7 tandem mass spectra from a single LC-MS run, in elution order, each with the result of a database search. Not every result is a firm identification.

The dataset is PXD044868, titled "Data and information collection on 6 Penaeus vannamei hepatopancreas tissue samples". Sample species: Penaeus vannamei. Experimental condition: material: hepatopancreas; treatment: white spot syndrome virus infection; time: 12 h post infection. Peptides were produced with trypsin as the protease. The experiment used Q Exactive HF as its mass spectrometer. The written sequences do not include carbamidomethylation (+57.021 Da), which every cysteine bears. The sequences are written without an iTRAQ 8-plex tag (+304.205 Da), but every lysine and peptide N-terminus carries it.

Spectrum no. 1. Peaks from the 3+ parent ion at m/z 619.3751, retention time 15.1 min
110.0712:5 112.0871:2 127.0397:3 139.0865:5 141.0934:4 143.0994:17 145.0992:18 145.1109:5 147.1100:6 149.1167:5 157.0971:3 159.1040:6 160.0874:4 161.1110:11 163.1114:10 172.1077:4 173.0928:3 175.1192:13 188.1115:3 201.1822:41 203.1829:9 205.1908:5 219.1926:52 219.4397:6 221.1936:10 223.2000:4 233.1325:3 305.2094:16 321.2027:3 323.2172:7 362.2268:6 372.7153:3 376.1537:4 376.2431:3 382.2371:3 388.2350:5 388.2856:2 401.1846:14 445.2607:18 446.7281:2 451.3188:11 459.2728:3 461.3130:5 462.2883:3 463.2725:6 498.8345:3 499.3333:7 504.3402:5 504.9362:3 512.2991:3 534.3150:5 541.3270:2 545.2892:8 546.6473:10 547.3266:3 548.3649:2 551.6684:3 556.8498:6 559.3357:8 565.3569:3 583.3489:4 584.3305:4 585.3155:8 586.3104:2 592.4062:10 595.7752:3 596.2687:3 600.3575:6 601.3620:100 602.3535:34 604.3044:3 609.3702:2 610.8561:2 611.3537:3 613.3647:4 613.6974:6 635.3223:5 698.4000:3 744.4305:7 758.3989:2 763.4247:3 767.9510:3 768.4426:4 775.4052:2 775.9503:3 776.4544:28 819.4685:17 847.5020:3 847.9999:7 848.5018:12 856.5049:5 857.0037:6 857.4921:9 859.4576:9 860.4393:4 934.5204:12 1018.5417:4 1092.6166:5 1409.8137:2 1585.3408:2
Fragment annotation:
* 112.0871 = Imm-R-NH3
* 305.2094 = whole tag
* 372.7153 = b4²⁺
* 451.3188 = y1
* 461.3130 = b1
* 499.3333 = y4²⁺
* 556.8498 = y5²⁺
* 565.3569 = y3
* 613.3647 = p-H2O³⁺
* 613.6974 = p-NH3³⁺
* 698.4000 = y8²⁺
* 744.4305 = b4
* 859.4576 = b5
Candidate: RPADDKGGK, probability 0.90
Precursor error: -0.5 ppm
Bonds covered: 5 of 8
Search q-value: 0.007

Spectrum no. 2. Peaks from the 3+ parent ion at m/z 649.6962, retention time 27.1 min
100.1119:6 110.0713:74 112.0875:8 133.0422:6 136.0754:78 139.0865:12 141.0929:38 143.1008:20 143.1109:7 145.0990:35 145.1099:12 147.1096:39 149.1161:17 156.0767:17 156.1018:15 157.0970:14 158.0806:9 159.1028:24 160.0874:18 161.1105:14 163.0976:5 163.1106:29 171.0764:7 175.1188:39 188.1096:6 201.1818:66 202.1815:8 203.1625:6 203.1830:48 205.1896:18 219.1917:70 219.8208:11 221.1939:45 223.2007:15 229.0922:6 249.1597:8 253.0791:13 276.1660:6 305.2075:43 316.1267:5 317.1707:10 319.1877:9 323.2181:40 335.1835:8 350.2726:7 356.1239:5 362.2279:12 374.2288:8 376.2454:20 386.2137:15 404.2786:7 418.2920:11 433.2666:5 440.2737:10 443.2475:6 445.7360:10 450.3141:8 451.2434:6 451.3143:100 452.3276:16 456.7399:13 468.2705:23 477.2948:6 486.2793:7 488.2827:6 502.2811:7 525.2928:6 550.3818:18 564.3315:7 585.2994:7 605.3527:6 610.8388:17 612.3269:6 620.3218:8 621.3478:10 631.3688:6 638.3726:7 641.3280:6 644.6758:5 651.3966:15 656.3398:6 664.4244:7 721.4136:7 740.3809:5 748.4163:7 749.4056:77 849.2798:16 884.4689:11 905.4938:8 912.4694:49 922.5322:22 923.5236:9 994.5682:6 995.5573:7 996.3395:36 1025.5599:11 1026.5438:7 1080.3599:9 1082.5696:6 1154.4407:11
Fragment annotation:
* 136.0754 = Imm-Y
* 376.2454 = b1
* 451.3143 = y1
* 477.2948 = b2
* 550.3818 = y2
* 564.3315 = b3
* 621.3478 = b4
* 664.4244 = y3
* 721.4136 = a5
* 749.4056 = b5
* 884.4689 = a6
* 905.4938 = y6-NH3
* 912.4694 = b6
* 922.5322 = y6
* 1025.5599 = b7
* 1082.5696 = b8
Candidate: ATSGQYIGSNNVK, probability 0.99
Precursor error: -0.8 ppm
Bonds covered: 11 of 12
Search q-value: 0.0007

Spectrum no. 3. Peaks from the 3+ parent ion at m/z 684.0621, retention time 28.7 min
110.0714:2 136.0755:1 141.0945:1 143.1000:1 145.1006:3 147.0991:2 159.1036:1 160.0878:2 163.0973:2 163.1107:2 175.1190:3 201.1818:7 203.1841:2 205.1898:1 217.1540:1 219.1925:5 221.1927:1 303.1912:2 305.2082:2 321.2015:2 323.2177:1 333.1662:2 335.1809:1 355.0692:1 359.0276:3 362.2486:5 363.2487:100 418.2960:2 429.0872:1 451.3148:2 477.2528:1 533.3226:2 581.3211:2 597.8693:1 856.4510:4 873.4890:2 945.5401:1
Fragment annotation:
* 175.1190 = y1
* 418.2960 = b1
* 533.3226 = b2
* 597.8693 = b5²⁺
* 856.4510 = y7
Candidate: IDQTKPEVEQVR, probability 0.90
Precursor error: -1.7 ppm
Bonds covered: 4 of 11
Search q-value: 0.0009

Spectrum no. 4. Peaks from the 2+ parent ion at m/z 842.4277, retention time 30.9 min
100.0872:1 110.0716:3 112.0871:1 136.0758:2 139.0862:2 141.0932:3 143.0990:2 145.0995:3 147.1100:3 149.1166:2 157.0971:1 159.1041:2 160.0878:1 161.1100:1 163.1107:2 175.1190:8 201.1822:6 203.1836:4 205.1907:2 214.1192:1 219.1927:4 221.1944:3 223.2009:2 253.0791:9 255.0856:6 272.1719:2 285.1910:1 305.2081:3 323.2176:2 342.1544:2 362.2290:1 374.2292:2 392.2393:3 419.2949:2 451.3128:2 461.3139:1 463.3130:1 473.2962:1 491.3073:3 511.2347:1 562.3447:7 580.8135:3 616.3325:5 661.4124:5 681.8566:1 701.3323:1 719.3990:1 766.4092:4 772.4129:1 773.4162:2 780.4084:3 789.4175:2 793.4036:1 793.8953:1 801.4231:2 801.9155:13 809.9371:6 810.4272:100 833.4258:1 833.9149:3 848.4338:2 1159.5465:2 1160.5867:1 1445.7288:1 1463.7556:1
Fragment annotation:
* 112.0871 = Imm-R-NH3
* 175.1190 = y1
* 461.3139 = b1
* 580.8135 = b7²⁺
* 616.3325 = b8²⁺
* 681.8566 = b9²⁺
* 719.3990 = b3
* 772.4129 = y7-CH4SO
* 810.4272 = p-CH4SO²⁺
* 833.4258 = p-H2O²⁺
* 833.9149 = p-NH3²⁺
* 848.4338 = b4
* 1159.5465 = y10-CH4SO
* 1445.7288 = b10-CH4SO
Candidate: REEELAQAMM(+15.99)R, probability 0.75 / REEELAQAM(+15.99)MR, probability 0.15

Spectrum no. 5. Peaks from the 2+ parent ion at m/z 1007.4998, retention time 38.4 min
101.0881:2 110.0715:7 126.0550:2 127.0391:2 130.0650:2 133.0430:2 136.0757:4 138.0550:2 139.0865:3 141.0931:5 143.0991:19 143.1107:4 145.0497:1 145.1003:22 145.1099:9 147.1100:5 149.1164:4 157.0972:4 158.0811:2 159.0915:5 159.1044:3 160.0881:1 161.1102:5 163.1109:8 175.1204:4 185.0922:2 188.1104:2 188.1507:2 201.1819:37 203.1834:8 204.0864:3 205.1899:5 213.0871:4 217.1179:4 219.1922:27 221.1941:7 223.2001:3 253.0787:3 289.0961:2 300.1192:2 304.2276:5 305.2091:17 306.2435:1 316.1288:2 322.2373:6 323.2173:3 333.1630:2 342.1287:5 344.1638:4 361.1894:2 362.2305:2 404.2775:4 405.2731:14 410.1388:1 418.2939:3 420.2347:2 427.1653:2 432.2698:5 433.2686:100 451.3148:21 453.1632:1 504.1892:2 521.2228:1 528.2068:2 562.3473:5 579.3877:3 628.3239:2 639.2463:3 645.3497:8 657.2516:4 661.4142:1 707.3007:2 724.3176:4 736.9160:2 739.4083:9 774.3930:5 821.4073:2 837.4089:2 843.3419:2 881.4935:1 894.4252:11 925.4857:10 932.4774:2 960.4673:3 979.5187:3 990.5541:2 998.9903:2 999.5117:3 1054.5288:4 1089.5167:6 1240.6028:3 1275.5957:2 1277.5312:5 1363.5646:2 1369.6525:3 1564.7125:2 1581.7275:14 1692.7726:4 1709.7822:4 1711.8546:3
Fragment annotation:
* 133.0430 = Imm-C(cam)
* 159.0915 = Imm-W
* 342.1287 = PDE internal
* 405.2731 = a1
* 433.2686 = b1
* 451.3148 = y1
* 528.2068 = PDEW internal
* 562.3473 = y2-NH3
* 628.3239 = b3-NH3
* 645.3497 = b3
* 657.2516 = PDEWE internal
* 739.4083 = y3
* 774.3930 = b4
* 925.4857 = y4
* 932.4774 = a5
* 960.4673 = b5
* 998.9903 = p-NH3²⁺
* 1054.5288 = y5
* 1089.5167 = b6
* 1240.6028 = y6
* 1275.5957 = b7
* 1369.6525 = y7
* 1564.7125 = y9-NH3
* 1581.7275 = y9
Candidate: QPDEWEWCQK, probability 0.99
Precursor error: -1.3 ppm
Bonds covered: 7 of 9
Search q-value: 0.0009

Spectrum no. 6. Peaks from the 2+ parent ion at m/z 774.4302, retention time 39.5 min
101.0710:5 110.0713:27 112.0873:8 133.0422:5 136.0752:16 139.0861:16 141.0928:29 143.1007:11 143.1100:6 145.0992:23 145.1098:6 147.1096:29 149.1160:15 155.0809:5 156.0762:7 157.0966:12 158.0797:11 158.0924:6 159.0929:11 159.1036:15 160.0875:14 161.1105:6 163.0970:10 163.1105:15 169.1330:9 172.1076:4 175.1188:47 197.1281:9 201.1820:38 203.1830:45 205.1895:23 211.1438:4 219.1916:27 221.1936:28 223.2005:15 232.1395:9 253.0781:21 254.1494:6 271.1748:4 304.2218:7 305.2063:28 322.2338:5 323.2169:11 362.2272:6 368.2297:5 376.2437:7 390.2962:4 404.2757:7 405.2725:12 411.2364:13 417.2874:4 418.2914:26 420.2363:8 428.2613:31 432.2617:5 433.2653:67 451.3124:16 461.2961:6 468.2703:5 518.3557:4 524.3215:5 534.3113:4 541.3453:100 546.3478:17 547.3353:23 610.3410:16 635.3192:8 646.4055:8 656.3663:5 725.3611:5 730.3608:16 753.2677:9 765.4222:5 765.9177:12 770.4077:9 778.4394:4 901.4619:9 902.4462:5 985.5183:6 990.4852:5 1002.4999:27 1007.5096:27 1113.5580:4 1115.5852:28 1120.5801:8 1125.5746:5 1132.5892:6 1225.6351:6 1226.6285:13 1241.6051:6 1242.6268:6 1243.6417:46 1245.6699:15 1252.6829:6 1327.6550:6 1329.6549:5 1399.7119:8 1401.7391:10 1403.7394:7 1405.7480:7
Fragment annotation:
* 101.0710 = Imm-Q
* 112.0873 = Imm-R-NH3
* 158.0924 = y1-NH3
* 175.1188 = y1
* 232.1395 = y2
* 254.1494 = PVG internal
* 271.1748 = y5²⁺
* 405.2725 = a1
* 411.2364 = y4-NH3
* 428.2613 = y4
* 433.2653 = b1
* 518.3557 = a2
* 524.3215 = y5-NH3
* 541.3453 = y5
* 546.3478 = b2
* 656.3663 = y6
* 765.4222 = p-H2O²⁺
* 765.9177 = p-NH3²⁺
* 770.4077 = y7
* 778.4394 = b4
* 901.4619 = y8
* 990.4852 = b6-NH3
* 1002.4999 = y9
* 1007.5096 = b6
* 1115.5852 = y10
* 1120.5801 = b7
Candidate: QITMNDLPVGR, probability 0.99
Precursor error: +0.9 ppm
Bonds covered: 9 of 10
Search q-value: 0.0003

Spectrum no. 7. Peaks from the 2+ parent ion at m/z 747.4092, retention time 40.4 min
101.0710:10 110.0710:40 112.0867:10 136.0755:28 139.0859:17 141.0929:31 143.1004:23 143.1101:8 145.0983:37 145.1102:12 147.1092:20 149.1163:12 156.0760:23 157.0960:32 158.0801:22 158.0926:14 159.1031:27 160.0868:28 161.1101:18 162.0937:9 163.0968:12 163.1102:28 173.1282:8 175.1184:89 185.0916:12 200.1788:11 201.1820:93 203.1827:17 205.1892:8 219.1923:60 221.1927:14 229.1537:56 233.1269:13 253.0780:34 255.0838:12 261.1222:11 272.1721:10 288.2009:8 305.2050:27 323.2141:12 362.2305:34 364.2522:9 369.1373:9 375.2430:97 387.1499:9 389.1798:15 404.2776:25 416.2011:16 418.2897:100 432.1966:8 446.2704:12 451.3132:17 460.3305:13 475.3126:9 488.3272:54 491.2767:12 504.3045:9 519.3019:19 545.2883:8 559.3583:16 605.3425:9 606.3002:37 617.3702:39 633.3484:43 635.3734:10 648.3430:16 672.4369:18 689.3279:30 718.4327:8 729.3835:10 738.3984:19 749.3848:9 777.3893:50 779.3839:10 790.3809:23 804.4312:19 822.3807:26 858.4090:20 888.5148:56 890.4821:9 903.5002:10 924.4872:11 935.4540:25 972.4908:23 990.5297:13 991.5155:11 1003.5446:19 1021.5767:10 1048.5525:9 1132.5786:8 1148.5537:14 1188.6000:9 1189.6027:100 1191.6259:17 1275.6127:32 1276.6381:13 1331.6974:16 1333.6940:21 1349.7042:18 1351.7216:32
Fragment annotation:
* 112.0867 = Imm-R-NH3
* 158.0926 = y1-NH3
* 175.1184 = y1
* 288.2009 = y2
* 362.2305 = b1
* 446.2704 = y4
* 491.2767 = b2
* 559.3583 = y5
* 606.3002 = b3
* 672.4369 = y6
* 738.3984 = p-H2O²⁺
* 822.3807 = b5
* 888.5148 = y8
* 935.4540 = b6
* 1003.5446 = y9
* 1048.5525 = b7
* 1132.5786 = y10
* 1188.6000 = b9-H2O
Candidate: GEDSELLGTLR, probability 0.99
Precursor error: -0.1 ppm
Bonds covered: 8 of 10
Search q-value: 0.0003